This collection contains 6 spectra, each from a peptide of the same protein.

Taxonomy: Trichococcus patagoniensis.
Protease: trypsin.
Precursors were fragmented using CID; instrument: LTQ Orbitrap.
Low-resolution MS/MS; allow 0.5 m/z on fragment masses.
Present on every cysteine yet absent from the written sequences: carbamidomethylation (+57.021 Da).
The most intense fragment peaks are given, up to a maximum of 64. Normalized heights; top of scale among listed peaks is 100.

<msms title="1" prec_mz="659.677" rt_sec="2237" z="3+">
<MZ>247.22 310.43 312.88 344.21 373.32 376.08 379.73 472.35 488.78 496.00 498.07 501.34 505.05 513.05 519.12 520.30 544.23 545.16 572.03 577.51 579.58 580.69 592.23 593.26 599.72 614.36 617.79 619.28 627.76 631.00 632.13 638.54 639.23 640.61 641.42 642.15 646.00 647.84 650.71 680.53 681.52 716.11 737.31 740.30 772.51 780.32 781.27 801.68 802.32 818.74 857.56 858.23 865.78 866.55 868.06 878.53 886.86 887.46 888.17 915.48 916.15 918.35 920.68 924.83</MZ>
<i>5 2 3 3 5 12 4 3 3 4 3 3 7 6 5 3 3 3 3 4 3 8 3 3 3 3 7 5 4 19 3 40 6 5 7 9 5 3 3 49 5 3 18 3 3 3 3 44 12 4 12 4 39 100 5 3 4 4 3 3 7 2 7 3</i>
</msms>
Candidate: M(ox)VEEIVTSEGQKVLGWR
Confidence: firm, 99%
Peaks accounted for: y10++ (580.69) | y11++ (631.00) | y12++ (680.53) | y13++ (737.31) | y14++ (801.68) | y15++ (865.78) | b3+ (376.08) | b4+ (505.05)

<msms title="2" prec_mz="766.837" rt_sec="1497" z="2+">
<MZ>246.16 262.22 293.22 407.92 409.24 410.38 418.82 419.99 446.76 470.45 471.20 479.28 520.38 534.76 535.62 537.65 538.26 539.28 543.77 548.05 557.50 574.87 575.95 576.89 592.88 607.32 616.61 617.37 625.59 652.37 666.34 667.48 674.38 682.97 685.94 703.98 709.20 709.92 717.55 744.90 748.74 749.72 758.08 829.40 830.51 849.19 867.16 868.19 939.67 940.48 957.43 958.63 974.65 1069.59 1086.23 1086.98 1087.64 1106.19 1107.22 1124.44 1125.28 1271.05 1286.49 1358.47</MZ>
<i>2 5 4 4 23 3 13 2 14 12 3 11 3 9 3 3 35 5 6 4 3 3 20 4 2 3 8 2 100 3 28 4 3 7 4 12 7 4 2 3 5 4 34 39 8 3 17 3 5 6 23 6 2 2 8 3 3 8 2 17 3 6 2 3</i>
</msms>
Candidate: (pyro)-QGDYEQYKEFSR
Confidence: firm, 99%
Peaks accounted for: y2+ (262.22) | y3+ (409.24) | y4+ (538.26) | y5+ (666.34) | y6+ (829.40) | y7+ (957.43) | y7++ (479.28) | y8++ (543.77) | y9++ (625.59) | b4+ (446.76) | b5+ (575.95) | b6+ (703.98) | b7+ (867.16) | b9+ (1124.44) | b11+ (1358.47) | y7-NH3+ (940.48) | y8-H2O++ (534.76) | b7-H2O+ (849.19) | b9-H2O+ (1106.19) | a5+ (548.05) | prec-H2O++ (758.08) | y3+ isotope (410.38) | y4+ isotope (539.28) | b5+ isotope (576.89) | y5+ isotope (667.48) | y6+ isotope (830.51) | b7+ isotope (868.19) | b9+ isotope (1125.28)

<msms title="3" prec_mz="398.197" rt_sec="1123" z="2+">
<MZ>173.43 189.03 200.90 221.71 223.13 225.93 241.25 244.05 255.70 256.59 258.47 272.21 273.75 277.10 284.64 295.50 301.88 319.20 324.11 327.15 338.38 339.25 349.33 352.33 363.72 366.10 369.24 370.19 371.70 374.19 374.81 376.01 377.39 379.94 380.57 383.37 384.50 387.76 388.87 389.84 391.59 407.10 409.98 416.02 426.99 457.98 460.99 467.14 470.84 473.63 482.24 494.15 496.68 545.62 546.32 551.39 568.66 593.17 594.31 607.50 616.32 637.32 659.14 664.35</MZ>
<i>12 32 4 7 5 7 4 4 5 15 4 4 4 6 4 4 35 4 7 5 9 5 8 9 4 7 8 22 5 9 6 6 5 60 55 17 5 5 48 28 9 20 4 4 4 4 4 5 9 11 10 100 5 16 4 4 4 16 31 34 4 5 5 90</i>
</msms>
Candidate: MGISTMR
Confidence: good, 90%
Peaks accounted for: y3+ (407.10) | y4+ (494.15) | y5+ (607.50) | y6+ (664.35) | b2+ (189.03) | b3+ (301.88) | a6+ (593.17)

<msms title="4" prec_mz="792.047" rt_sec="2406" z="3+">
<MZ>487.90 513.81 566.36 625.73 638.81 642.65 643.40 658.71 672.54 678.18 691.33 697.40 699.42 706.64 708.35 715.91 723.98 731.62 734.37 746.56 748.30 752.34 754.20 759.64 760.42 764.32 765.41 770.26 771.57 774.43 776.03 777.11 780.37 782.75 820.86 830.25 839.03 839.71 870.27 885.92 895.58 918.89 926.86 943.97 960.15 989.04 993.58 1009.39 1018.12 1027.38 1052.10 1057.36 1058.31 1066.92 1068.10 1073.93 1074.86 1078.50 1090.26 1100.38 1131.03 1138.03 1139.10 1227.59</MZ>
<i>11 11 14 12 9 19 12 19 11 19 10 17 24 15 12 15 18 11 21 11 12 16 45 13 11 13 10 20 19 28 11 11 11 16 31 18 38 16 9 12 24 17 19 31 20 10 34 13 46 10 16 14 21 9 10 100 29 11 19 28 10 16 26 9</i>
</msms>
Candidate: FIQVFVGKGNPEMTEMDFER
Confidence: firm, 99%
Peaks accounted for: y4+ (566.36) | y5+ (697.40) | y8+ (1058.31) | y10++ (642.65) | y14++ (820.86) | y15++ (870.27) | y16++ (943.97) | y17++ (993.58) | y18++ (1057.36) | b6+ (734.37) | b12++ (658.71) | b15++ (839.03) | b19++ (1100.38)

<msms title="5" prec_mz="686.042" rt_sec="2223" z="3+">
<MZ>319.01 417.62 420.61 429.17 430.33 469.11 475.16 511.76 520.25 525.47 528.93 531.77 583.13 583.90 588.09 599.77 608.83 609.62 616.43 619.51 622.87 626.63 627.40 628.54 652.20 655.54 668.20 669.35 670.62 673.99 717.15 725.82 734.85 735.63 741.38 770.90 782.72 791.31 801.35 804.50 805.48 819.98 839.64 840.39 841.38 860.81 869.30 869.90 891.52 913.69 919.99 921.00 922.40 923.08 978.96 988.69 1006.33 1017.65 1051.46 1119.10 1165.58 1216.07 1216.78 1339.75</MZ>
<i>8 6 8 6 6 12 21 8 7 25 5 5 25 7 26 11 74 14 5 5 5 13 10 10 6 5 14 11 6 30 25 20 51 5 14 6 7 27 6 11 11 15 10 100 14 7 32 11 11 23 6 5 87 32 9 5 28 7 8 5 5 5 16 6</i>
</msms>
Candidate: VLGWREVPIDSSEIGVTAK
Confidence: firm, 99%
Peaks accounted for: y3+ (319.01) | y5+ (475.16) | y6+ (588.09) | y7+ (717.15) | y8+ (804.50) | y9+ (891.52) | y10+ (1006.33) | y12+ (1216.78) | y12++ (608.83) | y17++ (922.40) | y18++ (978.96) | b6+ (741.38) | b7+ (840.39) | b7++ (420.61) | b8++ (469.11) | b10+ (1165.58) | b10++ (583.13) | b11++ (626.63) | b12+ (1339.75) | b13++ (734.85) | b14++ (791.31) | b15++ (819.98) | b16++ (869.30) | b17++ (919.99) | y12-H2O++ (599.77) | b13-H2O++ (725.82) | b7+ isotope (841.38)

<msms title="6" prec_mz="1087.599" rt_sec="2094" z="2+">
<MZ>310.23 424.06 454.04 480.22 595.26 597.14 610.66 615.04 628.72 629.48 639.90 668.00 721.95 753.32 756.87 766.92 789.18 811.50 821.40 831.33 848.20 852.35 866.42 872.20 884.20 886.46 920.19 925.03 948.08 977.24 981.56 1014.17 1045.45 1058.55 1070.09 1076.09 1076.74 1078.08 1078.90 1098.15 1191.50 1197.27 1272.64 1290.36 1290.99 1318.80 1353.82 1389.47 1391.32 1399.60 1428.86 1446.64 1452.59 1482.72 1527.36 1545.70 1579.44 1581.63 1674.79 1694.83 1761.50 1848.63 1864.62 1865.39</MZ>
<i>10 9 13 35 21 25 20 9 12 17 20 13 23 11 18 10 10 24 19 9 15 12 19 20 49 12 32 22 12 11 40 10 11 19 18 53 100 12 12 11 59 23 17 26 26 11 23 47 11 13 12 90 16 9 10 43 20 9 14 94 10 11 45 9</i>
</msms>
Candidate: VILSSEVGVVDVRPEDVAYK
Confidence: firm, 99%
Peaks accounted for: y2+ (310.23) | y4+ (480.22) | y5+ (595.26) | y7+ (821.40) | y8+ (977.24) | y9+ (1076.74) | y10+ (1191.50) | y11+ (1290.36) | y12+ (1389.47) | y13+ (1446.64) | y14+ (1545.70) | y15+ (1674.79) | y17+ (1848.63) | y17++ (925.03) | y18++ (981.56) | b6+ (629.48) | b9+ (884.20) | b13+ (1353.82) | b16+ (1694.83) | b18+ (1864.62) | y11-H2O+ (1272.64) | b9-H2O+ (866.42)

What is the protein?
Glutamate synthase (NADH) large subunit (C8U37_10539, A0A2T5IMV9).